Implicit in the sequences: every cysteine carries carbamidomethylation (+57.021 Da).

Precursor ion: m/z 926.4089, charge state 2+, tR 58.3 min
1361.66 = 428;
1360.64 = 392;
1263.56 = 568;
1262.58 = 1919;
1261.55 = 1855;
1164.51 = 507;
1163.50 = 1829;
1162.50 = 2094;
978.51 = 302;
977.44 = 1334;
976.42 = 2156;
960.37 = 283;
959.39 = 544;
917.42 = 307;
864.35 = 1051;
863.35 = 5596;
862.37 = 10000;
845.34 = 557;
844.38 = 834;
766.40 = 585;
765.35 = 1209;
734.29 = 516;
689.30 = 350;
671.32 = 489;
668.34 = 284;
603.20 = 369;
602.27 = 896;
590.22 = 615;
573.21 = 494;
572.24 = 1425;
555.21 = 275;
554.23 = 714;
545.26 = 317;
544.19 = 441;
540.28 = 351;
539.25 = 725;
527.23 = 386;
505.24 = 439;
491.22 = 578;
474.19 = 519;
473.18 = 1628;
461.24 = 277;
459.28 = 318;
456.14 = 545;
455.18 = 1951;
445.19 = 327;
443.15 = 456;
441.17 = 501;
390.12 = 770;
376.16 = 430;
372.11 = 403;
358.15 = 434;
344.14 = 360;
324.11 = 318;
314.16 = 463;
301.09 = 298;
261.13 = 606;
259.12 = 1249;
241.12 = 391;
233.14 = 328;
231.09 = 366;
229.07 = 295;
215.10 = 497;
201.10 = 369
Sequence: EEMTVVWN(+0.98)PPEYDGGK
Conf.: near certain, 98%
Modifications: deamidation on N8; Calculated monoisotopic mass: 1850.8033 Da; Bond coverage: 12 of 15; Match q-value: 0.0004; From protein: Titin (TTN, Q8WZ42); Organism: Homo sapiens
Assigned peaks: 231.09 = a2 | 241.12 = b2-H2O | 259.12 = b2 | 261.13 = y3 | 358.15 = y4-H2O | 372.11 = b3-H2O | 376.16 = y4 | 390.12 = b3 | 473.18 = b4-H2O | 491.22 = b4 | 539.25 = y5 | 540.28 = y5 isotope | 572.24 = b5-H2O | 573.21 = b5-H2O isotope | 590.22 = b5 | 668.34 = y6 | 671.32 = b6-H2O | 689.30 = b6 | 765.35 = y7 | 766.40 = y7 isotope | 844.38 = y8-H2O | 862.37 = y8 | 863.35 = y8 isotope | 917.42 = precursor-H2O(2+) | 959.39 = y9-H2O | 977.44 = y9 | 978.51 = y9 isotope | 1163.50 = y10 | 1164.51 = y10 isotope | 1262.58 = y11 | 1263.56 = y11 isotope | 1361.66 = y12

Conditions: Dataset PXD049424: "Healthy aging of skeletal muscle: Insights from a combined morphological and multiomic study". This sample is of Homo sapiens origin. Experimental condition: material: skeletal muscle biopsy; clinical group: healthy (no neuromuscular disorder); extract: whole tissue protein lysate, tryptic digest. The digest was prepared with trypsin. Acquisition: HCD on Orbitrap Fusion Lumos. Fragment m/z values are accurate only to about 0.5.